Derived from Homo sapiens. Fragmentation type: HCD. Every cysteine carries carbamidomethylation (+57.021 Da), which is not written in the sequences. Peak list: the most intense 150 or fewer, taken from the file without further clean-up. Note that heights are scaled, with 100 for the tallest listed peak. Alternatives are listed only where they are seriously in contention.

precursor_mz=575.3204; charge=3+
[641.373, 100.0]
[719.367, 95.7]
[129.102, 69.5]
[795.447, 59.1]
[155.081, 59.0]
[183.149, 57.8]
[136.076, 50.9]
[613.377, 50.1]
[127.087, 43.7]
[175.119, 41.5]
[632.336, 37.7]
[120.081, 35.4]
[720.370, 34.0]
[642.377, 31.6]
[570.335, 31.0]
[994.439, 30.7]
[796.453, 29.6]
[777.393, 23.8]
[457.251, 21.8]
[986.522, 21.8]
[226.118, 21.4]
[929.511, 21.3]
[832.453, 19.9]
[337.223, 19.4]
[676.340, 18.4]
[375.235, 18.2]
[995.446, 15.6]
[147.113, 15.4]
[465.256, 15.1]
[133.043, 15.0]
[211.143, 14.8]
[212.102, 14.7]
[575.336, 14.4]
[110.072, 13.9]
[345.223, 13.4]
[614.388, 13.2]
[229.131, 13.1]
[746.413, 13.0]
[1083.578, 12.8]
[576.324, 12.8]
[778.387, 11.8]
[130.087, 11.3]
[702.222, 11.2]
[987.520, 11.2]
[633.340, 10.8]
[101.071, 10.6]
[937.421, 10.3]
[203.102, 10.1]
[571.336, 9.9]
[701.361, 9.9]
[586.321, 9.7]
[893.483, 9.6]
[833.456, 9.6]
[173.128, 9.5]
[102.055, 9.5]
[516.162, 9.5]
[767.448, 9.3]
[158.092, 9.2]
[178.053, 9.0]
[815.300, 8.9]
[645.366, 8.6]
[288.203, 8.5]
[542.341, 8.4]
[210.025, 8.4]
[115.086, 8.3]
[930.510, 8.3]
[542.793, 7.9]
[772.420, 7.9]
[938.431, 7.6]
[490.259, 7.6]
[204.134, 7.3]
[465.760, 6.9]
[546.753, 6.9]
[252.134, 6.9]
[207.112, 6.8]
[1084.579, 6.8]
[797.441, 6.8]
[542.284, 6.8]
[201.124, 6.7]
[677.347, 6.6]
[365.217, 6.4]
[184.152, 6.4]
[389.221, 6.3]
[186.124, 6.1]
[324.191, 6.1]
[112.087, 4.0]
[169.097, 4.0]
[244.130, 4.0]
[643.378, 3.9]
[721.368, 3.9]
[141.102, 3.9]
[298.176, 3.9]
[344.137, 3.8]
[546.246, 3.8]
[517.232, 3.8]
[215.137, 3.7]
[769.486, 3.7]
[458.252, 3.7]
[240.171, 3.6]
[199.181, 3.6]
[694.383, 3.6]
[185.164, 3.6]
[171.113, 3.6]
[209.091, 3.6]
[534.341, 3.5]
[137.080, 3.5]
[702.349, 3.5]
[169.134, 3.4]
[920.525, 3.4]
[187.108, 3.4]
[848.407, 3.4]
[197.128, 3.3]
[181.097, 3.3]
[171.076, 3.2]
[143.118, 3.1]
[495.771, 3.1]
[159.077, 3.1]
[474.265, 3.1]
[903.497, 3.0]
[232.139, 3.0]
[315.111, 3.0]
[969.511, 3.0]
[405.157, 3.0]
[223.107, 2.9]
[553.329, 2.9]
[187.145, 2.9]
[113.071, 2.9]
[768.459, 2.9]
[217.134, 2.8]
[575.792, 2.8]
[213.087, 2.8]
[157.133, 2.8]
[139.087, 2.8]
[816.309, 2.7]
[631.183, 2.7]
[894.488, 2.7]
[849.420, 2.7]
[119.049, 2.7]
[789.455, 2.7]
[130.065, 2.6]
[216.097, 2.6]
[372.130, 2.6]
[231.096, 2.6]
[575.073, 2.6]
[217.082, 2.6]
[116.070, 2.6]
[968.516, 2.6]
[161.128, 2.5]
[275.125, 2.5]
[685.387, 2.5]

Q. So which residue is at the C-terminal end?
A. R (arginine).

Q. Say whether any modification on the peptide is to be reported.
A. Negative.

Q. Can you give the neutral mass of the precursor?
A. In daltons, 1722.939, from (m/z − 1.00728) × 3.

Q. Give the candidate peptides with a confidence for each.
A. {"RVNSLAPGPISGTEGLR": "99%"}

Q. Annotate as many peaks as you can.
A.
102.055 E immonium
112.087 R-NH3 immonium
120.081 b2-NH3(2+)
158.092 y1-NH3
175.119 y1
226.118 internal APG
229.131 b4(2+)
252.134 internal PGP
288.203 y2
298.176 internal PIS
345.223 y3
365.217 internal PGPI
389.221 b8-H2O(2+)
457.251 b4
458.252 b4 13C
465.256 y9(2+)
465.760 y9(2+) 13C
474.265 y4
490.259 y15(3+)
542.341 a5
570.335 b5
571.336 b5 13C
613.377 a6
632.336 y6
633.340 y6 13C
641.373 b6
642.377 b6 13C
643.378 b6 13C2
701.361 y7-H2O
719.367 y7
720.370 y7 13C
721.368 y7 13C2
767.448 a8
795.447 b8
796.453 b8 13C
832.453 y8
833.456 y8 13C
929.511 y9
930.510 y9 13C
968.516 y10-H2O
969.511 y10-H2O 13C
986.522 y10
987.520 y10 13C
1083.578 y11
1084.579 y11 13C